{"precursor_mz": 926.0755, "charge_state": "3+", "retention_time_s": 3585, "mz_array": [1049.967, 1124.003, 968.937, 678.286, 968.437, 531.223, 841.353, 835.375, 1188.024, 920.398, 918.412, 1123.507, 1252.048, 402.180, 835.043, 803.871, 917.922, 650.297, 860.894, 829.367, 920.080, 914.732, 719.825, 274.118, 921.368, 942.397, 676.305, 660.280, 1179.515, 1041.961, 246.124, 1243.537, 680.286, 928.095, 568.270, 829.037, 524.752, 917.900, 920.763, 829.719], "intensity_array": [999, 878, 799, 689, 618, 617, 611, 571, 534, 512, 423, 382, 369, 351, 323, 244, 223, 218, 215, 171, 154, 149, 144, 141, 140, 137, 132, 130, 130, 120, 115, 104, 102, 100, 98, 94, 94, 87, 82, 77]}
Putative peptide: AW[Oxidation]QEFYTTNPANSDSYC[Carbamidomethyl]HIVNSR, toss-up
Neutral mass: 2775.205 Da
Marked peaks:
y18^2: 1049.967
y19^2 iso1: 1124.003
y17^2 iso1: 968.937
b5: 678.286
y17^2: 968.437
b4: 531.223
b6: 841.353
y20^2: 1188.024
prec-NH3^3: 920.398
y19^2: 1123.507
y21^2: 1252.048
b3: 402.180
a5: 650.297
prec-H2O^3: 920.080
b2: 274.118
b7: 942.397
b5-H2O: 660.280
y20-NH3^2: 1179.515
a2: 246.124
y21-NH3^2: 1243.537
y9^2: 568.270
y8^2: 524.752
y16^2: 917.900

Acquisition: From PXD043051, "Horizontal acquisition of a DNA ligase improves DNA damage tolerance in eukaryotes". This sample is of Adineta vaga origin. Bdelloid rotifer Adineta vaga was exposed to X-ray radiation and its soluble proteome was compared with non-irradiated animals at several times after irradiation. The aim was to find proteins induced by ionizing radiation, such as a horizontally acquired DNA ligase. Sample details: material: whole animal soluble protein extract. Protease: trypsin. The instrument was timsTOF Pro.